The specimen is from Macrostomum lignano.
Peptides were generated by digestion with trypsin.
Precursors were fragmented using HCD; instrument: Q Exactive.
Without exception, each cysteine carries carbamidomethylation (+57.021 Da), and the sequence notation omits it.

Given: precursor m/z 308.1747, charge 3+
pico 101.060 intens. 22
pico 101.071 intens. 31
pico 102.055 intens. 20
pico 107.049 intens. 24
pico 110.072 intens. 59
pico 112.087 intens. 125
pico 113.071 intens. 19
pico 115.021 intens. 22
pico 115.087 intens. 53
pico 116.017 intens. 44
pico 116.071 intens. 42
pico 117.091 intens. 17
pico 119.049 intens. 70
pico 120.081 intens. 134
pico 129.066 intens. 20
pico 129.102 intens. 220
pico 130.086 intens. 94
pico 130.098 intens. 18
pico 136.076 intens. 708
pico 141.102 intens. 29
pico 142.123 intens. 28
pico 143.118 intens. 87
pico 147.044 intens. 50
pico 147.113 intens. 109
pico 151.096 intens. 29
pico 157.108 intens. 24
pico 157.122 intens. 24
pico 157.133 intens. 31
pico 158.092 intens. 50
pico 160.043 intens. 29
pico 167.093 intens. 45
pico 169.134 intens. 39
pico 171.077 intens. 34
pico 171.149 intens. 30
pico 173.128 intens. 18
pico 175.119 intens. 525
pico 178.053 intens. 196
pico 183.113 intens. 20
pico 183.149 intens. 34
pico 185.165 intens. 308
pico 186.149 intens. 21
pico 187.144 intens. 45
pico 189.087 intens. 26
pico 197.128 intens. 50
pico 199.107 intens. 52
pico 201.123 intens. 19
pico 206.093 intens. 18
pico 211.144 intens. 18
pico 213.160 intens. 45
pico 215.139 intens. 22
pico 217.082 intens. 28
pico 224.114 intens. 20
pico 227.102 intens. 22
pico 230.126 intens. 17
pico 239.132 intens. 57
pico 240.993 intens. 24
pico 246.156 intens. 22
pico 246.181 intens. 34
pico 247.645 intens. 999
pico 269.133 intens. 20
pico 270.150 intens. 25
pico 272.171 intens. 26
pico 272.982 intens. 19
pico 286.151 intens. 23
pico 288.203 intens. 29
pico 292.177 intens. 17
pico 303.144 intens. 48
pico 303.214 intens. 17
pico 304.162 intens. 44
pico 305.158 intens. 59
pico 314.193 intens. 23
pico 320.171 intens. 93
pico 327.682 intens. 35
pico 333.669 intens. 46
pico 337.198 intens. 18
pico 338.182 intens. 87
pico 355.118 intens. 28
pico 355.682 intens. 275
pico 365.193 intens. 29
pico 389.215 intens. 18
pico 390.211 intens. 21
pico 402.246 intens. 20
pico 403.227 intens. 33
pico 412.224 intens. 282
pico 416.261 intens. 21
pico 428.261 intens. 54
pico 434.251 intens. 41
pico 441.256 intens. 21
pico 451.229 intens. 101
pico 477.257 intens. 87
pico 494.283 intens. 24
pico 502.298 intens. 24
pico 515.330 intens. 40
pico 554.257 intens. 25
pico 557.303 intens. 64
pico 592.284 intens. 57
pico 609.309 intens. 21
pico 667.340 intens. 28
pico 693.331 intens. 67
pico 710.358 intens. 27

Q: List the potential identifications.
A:
1. VITDYRR, 99%

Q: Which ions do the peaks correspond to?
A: 112.09 = R-NH3 immonium, 136.08 = Y immonium, 157.11 = y1-H2O, 158.09 = y1-NH3, 175.12 = y1, 185.17 = a2, 187.14 = int IT-CO, 189.09 = int TD-CO, 197.13 = int IT-H2O, 213.16 = b2, 215.14 = int IT, 217.08 = int TD, 239.13 = y3-NH3++, 247.65 = y3++, 292.18 = int YR-CO, 305.16 = y4++, 314.19 = y2-NH3, 320.17 = int YR, 355.68 = y5++, 412.22 = y6++, 477.26 = y3-NH3, 494.28 = y3, 592.28 = y4-NH3, 609.31 = y4, 693.33 = y5-NH3, 710.36 = y5

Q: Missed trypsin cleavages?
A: Yes: after R6 (1 in all).

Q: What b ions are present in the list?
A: b2.

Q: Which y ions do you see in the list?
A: y1, y3, y4, y5 and y6.